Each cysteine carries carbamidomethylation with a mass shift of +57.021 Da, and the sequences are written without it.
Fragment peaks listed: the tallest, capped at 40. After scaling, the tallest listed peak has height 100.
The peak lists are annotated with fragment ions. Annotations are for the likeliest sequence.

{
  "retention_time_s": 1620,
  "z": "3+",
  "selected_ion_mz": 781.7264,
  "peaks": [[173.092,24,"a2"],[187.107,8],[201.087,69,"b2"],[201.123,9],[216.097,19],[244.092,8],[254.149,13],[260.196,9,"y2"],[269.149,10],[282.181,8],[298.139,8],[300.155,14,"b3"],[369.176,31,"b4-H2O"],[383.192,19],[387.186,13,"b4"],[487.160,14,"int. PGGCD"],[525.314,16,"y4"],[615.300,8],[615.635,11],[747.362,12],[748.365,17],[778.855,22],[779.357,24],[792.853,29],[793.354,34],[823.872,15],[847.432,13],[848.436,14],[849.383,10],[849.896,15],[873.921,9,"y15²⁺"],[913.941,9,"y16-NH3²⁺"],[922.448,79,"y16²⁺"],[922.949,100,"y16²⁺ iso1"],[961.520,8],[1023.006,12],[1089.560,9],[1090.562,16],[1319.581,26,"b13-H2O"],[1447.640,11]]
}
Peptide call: AEVSLPGGCDFGFRPIDQHIK, probability 90%
Mods: only the fixed ones
Molecular formula: C104H159N29O31S
Intensity explained: 52%
Bond coverage: 7 of 20
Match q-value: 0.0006
From protein: UDP-N-acetylglucosamine 1-carboxyvinyltransferase (murA, A3DHV1)
Protein positions: 109-129
Observed mass: 2342.157 Da
Order not shown by the fragments: A1-E2, G7-D17, Q18-H19, I20-K21

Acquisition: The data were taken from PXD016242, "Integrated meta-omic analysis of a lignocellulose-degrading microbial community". Experimental condition: organism: SEM1b microbial consortium (Ruminiclostridium thermocellum, Coprothermobacter proteolyticus, Methanothermobacter thermautotrophicus and others); material: cells from culture; medium: spruce cellulose medium; time: 13 h. Digested with trypsin. Fragmentation: HCD; instrument: Q Exactive.